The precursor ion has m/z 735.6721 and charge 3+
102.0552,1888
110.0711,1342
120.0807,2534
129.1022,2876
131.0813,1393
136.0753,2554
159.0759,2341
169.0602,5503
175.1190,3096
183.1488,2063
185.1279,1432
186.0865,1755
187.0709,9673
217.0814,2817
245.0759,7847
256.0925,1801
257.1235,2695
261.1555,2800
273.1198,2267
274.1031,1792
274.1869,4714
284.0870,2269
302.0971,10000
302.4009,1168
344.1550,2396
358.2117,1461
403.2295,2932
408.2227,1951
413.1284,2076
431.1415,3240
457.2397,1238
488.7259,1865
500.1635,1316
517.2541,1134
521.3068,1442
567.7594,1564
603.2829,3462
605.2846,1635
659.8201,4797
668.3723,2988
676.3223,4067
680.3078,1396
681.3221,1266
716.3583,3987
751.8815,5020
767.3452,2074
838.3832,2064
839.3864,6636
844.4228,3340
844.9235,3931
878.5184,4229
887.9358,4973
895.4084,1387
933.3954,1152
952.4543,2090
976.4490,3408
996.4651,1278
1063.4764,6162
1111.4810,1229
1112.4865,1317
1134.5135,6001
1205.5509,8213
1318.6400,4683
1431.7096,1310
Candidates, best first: {"S[Formyl]ADESGQALLAASHYASDEVR": "about even, 45%", "[Formyl]-SADESGQALLAASHYASDEVR": "about even, 40%", "anything else": "less likely, 15%"}
The site of the modification is ambiguous.
Protein match: Spectrin alpha chain, non-erythrocytic 1 (Sptan1, P16546); Position in protein: 419-439; Organism: Mus musculus; Measured neutral mass: 2203.994 Da
Explained peaks, taking the likeliest candidate: 102.0552 [Imm-E] | 110.0711 [Imm-H] | 136.0753 [Imm-Y] | 159.0759 [a2] | 169.0602 [b2-H2O] | 175.1190 [y1] | 185.1279 [int(AL)] | 186.0865 [int(GQ)] | 187.0709 [b2] | 217.0814 [int(ES)] | 245.0759 [int(DE)] | 257.1235 [int(GQA)] | 273.1198 [int(SGQ)] | 274.1031 [a3] | 274.1869 [y2] | 284.0870 [b3-H2O] | 302.0971 [b3] | 344.1550 [int(SGQA)] | 403.2295 [y3] | 413.1284 [b4-H2O] | 431.1415 [b4] | 488.7259 [y8(2+)] | 500.1635 [b5-H2O] | 567.7594 [y10(2+)] | 603.2829 [y11(2+)] | 605.2846 [y5] | 659.8201 [y12(2+)] | 676.3223 [y6] | 716.3583 [y13(2+)] | 751.8815 [y14(2+)] | 839.3864 [y7] | 844.4228 [y16(2+)] | 844.9235 [y16(2+) 13C] | 887.9358 [y17(2+)] | 952.4543 [y18(2+)] | 976.4490 [y8] | 1063.4764 [y9] | 1134.5135 [y10] | 1205.5509 [y11] | 1318.6400 [y12] | 1431.7096 [y13]

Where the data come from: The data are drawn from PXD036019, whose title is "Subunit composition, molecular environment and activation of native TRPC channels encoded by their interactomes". Species listed for the study: Mus musculus and Rattus norvegicus. Recorded for this sample: material: brain plasma membrane-enriched fraction; genotype: TRPC1 knockout; treatment: affinity purification with anti-TRPC1 antibodies (1A+1B); extract: solubilised in ComplexioLyte CL-91. The proteins were cleaved with trypsin.